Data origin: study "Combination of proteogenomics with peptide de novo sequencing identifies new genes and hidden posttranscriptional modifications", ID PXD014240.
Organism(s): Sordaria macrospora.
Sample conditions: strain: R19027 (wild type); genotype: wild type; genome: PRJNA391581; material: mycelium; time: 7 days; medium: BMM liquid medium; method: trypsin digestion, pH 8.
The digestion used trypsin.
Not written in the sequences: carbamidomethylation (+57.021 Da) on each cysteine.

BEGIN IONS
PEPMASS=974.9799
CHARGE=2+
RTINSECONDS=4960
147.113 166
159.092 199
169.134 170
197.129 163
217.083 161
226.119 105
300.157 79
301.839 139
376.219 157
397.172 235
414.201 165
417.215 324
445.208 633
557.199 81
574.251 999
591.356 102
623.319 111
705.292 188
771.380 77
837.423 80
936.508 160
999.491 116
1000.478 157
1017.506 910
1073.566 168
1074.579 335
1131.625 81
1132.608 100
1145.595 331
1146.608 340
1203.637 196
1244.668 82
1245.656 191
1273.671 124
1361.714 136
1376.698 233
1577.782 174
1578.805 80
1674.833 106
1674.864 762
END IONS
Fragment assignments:
y(1) 147.113
y(3) 376.219
y(8) 1017.506
y(9) 1145.595
y(10) 1244.668
y(14) 1674.864
b(4) 445.208
b(5) 574.251
b(6) 705.292
y(8)-18 999.491
y(8)-17 1000.478
a(4) 417.215
int. GLE 300.157
y(9) iso1 1146.608
Top hit: (-17.03)-QYGLEMVKPSYFFTQK, 0.99
Elemental formula: C93H133N19O25S | Monoisotopic mass: 1947.9441 Da | Precursor error: +0.6 ppm | Cleavages seen: 8 of 15 | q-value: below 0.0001 | Protein's organism: Sordaria macrospora | Order not fixed by the main ion series: Q1-Y2, G3-L4, P9-F13, T14-Q15